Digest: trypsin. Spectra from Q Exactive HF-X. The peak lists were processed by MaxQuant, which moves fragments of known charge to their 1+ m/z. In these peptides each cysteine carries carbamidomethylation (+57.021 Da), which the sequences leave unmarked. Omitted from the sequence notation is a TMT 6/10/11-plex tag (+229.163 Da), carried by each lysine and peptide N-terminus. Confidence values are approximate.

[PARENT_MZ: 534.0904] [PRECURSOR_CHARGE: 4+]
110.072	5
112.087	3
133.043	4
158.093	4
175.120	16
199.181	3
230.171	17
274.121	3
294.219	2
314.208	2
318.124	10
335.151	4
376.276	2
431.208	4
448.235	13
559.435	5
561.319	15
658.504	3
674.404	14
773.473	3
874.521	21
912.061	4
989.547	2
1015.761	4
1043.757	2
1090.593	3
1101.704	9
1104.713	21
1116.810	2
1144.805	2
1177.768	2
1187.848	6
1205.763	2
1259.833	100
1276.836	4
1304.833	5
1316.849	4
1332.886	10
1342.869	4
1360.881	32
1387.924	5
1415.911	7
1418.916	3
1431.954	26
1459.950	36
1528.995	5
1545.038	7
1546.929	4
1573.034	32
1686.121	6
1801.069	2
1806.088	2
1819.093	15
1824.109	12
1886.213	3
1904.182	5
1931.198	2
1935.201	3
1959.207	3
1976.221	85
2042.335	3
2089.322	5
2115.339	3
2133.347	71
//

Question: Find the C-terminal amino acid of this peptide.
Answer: It is arginine (R).

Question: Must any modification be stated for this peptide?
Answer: No modification to report.

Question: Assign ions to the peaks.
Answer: 175.120: y1+; 335.151: y2+; 448.235: y3+; 561.319: y4+; 674.404: y5+; 773.473: y6+; 874.521: y7+; 989.547: y8+; 1090.593: y9+; 1546.929: y11+; 294.219: b1++; 1043.757: b3+; 1144.805: b4+; 1259.833: b5+; 1360.881: b6+; 1459.950: b7+; 1573.034: b8+; 1686.121: b9+; 158.093: y1-NH3+; 318.124: y2-NH3+; 431.208: y3-NH3+; 1342.869: b6-H2O+; 559.435: a1+; 658.504: a2+; 1015.761: a3+; 1116.810: a4+; 1332.886: a6+; 1431.954: a7+; 1545.038: a8+; 2133.347: precursor+; 274.121: internal LC; 314.208: internal TVL; 112.087: imm(R-NH3); 133.043: imm(C(cam)); 230.171: whole tag

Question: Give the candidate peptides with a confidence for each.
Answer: KVKTDTVLILCR - firm

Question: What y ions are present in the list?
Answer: y1, y2, y3, y4, y5, y6, y7, y8, y9 and y11.

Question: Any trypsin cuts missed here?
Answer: The enzyme failed to cut after K1 and K3, giving a count of 2.

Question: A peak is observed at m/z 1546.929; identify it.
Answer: Assignment for m/z 1546.929: y11+, i.e. the last 11 residues (VKTDTVLILCR), charge 1+.